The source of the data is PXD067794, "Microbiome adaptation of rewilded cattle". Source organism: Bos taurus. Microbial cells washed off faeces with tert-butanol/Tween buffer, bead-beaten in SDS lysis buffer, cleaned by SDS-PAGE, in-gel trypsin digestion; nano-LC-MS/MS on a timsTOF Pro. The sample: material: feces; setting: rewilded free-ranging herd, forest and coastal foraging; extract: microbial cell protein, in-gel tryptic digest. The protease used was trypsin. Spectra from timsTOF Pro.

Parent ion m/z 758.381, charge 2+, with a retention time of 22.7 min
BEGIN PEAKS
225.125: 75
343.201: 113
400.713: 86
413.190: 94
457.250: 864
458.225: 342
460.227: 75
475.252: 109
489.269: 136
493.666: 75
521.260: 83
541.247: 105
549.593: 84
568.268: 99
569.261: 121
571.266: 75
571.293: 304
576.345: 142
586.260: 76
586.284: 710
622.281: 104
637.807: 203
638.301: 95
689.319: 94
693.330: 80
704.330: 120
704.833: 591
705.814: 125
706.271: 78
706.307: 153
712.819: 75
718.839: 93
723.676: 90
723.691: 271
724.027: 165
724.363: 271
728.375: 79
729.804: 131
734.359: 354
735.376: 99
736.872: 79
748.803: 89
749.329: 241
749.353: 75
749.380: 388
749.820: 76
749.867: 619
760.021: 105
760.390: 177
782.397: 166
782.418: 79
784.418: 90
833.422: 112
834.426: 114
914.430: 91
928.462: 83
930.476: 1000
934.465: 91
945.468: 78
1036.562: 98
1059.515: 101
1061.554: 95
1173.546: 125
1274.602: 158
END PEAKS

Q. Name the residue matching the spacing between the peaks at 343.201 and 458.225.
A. The separation is 115.024, consistent with aspartate (D) at residue mass 115.027.

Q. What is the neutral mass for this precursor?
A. Neutral mass: 1514.747 Da; formula: (m/z − 1.00728) × 2.

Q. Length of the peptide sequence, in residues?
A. Peptide length = 13 residues.

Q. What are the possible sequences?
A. LQTDQPVYNPGQR
Reliability: very high, 99%

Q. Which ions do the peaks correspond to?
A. y8 at 930.476, y4 at 457.250, b5 at 586.284, precursor-NH3++ at 749.867, precursor-H2O++ at 749.380, y6 at 734.359, b4 at 458.225, y5 at 571.293, y11++ at 637.807, b7 at 782.397, y11 at 1274.602, y10 at 1173.546, b5-NH3 at 569.261, y7 isotope at 834.426, b3 at 343.201, y7 at 833.422, b9 at 1059.515, b5-H2O at 568.268, y9-NH3++ at 521.260, y12-NH3++ at 693.330, b8 at 945.468, b2-NH3 at 225.125

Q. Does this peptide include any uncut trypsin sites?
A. Missed cleavages: none.

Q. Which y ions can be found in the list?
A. y4, y5, y6, y7, y8, y10 and y11.

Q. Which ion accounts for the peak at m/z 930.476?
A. At m/z 930.476 the ion is y8, which denotes the last 8 residues (PVYNPGQR), charge 1+.